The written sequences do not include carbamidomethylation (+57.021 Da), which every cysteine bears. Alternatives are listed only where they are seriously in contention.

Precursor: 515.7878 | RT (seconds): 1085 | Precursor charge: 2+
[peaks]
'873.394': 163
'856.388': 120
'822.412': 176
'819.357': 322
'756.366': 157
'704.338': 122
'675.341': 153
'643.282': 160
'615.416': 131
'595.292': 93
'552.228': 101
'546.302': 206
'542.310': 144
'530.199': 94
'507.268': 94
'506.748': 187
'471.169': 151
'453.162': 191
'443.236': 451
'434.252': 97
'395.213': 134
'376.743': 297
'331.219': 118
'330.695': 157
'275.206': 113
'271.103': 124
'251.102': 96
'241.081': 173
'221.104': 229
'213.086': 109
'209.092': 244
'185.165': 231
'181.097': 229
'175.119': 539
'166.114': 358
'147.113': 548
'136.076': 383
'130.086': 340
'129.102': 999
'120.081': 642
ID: YDHNLLKK
Reliability: 99%
Mods: none | Formula: C47H75N13O13 | Error: +0.3 ppm | Cleavages seen: 7 of 7 | Stretches of unproven order: none
Annotation: y1-H2O at 129.10; y1-NH3 at 130.09; Y immonium at 136.08; y1 at 147.11; a2 at 251.10; y2 at 275.21; y6++ at 376.74; y7++ at 434.25; parent-NH3++ at 507.27; b4 at 530.20; y5 at 615.42; b5 at 643.28; b6 at 756.37

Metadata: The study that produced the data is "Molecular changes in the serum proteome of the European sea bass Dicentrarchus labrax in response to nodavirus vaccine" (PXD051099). Sample species: Dicentrarchus labrax. Conditions of this sample: material: blood serum. Peptides were generated by digestion with trypsin. Data acquired on Orbitrap Exploris 480.